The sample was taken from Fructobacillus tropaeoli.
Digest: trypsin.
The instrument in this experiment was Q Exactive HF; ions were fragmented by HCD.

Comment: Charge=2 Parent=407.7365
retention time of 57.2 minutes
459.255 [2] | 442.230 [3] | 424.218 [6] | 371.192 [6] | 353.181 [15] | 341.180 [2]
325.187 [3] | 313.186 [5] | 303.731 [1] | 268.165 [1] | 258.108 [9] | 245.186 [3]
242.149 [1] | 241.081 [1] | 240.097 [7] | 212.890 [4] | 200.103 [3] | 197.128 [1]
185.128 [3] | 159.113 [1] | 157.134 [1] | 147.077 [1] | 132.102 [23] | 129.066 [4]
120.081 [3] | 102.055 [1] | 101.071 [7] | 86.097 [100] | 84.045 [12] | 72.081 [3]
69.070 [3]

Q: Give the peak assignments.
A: 132.102 y1 +L, 245.186 y2 +I, 258.108 b2 +EQ, 371.192 b3 +L, 442.230 b4 +A, 240.097 b2-H2O, 241.081 b2-NH3, 353.181 b3-H2O, 424.218 b4-H2O, 102.055 a1, 157.134 internal LA-CO, 185.128 internal LA, 200.103 internal AQ, 242.149 internal QL, 313.186 internal QLA, 84.045 immonium E-H2O, 86.097 immonium L/I, 101.071 immonium Q

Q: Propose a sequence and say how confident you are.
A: EQLAQIL (0.98)

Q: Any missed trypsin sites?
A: Count: 0.

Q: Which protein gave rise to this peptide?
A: Thioredoxin (FTRO_0012760, A0A3F3HC46), residues 95 to 101.